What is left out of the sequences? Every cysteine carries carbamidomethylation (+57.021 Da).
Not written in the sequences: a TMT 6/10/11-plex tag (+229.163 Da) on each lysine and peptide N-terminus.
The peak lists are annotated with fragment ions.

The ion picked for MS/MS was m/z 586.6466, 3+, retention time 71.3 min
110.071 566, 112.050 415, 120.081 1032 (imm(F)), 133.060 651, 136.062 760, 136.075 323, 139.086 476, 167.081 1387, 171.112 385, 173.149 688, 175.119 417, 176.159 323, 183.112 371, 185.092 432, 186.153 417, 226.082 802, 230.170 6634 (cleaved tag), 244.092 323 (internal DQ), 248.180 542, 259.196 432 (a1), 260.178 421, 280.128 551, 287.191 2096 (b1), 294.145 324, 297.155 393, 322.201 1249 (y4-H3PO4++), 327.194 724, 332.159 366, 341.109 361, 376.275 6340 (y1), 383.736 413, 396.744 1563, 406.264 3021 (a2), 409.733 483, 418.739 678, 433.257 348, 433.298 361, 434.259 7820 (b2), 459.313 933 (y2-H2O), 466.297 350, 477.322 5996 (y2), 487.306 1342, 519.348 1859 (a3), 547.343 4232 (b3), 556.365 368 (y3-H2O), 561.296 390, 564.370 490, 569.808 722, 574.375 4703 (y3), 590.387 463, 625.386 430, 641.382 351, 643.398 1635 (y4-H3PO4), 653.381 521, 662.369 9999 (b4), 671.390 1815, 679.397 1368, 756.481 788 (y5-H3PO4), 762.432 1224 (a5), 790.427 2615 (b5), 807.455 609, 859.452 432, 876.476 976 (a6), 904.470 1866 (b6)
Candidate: GFIDQNLS(ph)PTK - 99%
Precursor error: +0.8 ppm; Matched intensity: 72%; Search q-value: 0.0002; Observed mass: 1756.918 Da; Residues the ladder does not order: L7-S8

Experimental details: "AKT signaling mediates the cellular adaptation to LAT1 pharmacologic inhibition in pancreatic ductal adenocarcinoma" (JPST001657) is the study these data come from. Organism(s): Homo sapiens. Proteins were cut into peptides with trypsin. The experiment used Q Exactive as its mass spectrometer.